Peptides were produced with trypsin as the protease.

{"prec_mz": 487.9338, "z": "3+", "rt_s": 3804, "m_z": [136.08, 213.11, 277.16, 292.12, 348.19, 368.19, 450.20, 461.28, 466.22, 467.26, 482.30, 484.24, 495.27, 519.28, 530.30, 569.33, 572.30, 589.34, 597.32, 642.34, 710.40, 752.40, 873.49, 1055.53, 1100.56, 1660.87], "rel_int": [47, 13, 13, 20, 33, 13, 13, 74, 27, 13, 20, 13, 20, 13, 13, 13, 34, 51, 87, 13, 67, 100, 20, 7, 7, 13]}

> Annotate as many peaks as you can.
348.19 = y3+, 461.28 = y4+, 589.34 = y5+, 752.40 = y6+, 484.24 = b5+, 597.32 = b6+, 710.40 = b7+, 873.49 = b8+, 572.30 = y5-NH3+, 368.19 = y6-NH3++, 466.22 = b5-H2O+, 569.33 = a6+, 482.30 = internal-PLTGI, 136.08 = Y immonium

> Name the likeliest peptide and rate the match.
{"DPLTGILYQINSK": "99%"}

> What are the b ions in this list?
b5, b6, b7 and b8.

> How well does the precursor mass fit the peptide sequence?
The m/z should be 487.9364 in theory, so the error is -5.4 ppm.

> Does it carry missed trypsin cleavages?
No missed sites.

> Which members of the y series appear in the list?
y3, y4, y5 and y6.